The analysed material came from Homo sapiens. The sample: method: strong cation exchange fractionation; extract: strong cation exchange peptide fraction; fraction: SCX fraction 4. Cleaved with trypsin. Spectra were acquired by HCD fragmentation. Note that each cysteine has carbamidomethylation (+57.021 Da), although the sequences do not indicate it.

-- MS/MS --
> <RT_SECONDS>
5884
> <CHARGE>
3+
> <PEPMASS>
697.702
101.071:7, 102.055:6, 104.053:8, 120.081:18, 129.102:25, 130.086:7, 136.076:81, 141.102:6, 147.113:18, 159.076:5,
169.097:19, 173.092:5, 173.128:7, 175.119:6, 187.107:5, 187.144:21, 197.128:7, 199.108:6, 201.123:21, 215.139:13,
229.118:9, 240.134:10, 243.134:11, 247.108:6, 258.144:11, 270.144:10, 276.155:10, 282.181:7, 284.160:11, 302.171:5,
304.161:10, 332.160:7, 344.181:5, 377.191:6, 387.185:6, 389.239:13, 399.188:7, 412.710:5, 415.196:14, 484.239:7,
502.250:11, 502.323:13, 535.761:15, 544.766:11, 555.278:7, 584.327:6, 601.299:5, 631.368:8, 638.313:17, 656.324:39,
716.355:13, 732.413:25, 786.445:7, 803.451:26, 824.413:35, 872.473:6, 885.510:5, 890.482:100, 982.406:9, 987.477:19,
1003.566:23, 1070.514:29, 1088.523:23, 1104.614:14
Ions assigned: [(147.113, "y1 +K"), (276.155, "y2 +E"), (389.239, "y3 +L"), (502.323, "y4 +L"), (631.368, "y5 +E"), (732.413, "y6 +T"), (803.451, "y7 +A"), (890.482, "y8 +S"), (1003.566, "y9 +I"), (1104.614, "y10 +T"), (258.144, "b2 +KE"), (387.185, "b3 +E"), (484.239, "b4 +P"), (555.278, "b5 +A"), (656.324, "b6 +T"), (377.191, "b7^2 +P"), (824.413, "b8 +A"), (412.710, "b8^2"), (987.477, "b9 +Y"), (1088.523, "b10 +T"), (544.766, "b10^2"), (129.102, "y1-18"), (130.086, "y1-17"), (872.473, "y8-18"), (240.134, "b2-18"), (638.313, "b6-18"), (1070.514, "b10-18"), (535.761, "b10-18^2"), (141.102, "internal PA-28"), (159.076, "internal SA"), (169.097, "internal PA"), (173.092, "internal AT"), (173.128, "internal IS-28"), (187.144, "internal TI-28"), (197.128, "internal TI-18"), (199.108, "internal TP"), (201.123, "internal IS"), (215.139, "internal TI"), (243.134, "internal EL"), (270.144, "internal PAT"), (284.160, "internal TIS-18"), (302.171, "internal TIS"), (332.160, "internal PAY"), (344.181, "internal TEL"), (399.188, "internal EPAT"), (601.299, "internal PATPAY"), (102.055, "Imm-E"), (136.076, "Imm-Y")]
Potential peptides:
  KEEPATPAYTISATELLEK - 99%
Mods: none
Formula: C93H151N21O33
Bonds covered: 17 of 18
Protein: SLIT and NTRK-like protein 2 (SLITRK2, Q9H156)
Position in protein: 727-745
Order not fixed by the main ion series: K1-E2